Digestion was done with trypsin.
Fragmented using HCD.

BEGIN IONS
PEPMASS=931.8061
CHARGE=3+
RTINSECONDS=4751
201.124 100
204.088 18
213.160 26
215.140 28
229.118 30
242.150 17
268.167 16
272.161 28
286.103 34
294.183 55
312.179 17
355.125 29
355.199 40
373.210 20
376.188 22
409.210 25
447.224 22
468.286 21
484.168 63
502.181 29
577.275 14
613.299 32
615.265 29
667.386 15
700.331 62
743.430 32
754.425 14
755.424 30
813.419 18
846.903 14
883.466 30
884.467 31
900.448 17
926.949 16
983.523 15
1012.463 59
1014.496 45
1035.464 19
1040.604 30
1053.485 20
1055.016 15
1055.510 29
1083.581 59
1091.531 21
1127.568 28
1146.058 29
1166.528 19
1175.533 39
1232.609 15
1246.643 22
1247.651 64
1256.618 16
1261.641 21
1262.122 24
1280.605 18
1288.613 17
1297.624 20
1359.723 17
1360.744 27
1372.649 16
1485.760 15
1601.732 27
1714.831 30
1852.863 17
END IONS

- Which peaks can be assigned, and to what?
  - 201.124: b(2)
- 272.161: b(3)
- 294.183: y(2)
- 355.199: b(4)-H2O
- 373.210: b(4)
- 409.210: y(3)
- 468.286: b(5)-H2O
- 613.299: y(5)
- 667.386: b(7)-H2O
- 700.331: y(6)
- 813.419: y(7)
- 900.448: y(8)
- 1014.496: y(9)
- 1055.016: y(19)++
- 1055.510: y(19)++ M+1
- 1127.568: y(10)
- 1146.058: y(21)-NH3++
- 1256.618: y(11)
- 1261.641: y(23)++
- 1601.732: y(14)
- 1714.831: y(15)

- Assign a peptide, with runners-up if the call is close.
    SLATLQAGSLHLTEDEINSISGFDFK, firm, 99%
Apparently also in the isolation window: DIFAEIYPEYEAEFK, 2+, precursor 932.44. Ions: b(2) 229.118, b(3) 376.188, b(4) 447.224, y(8) 1012.463, y(9) 1175.533, y(10) 1288.613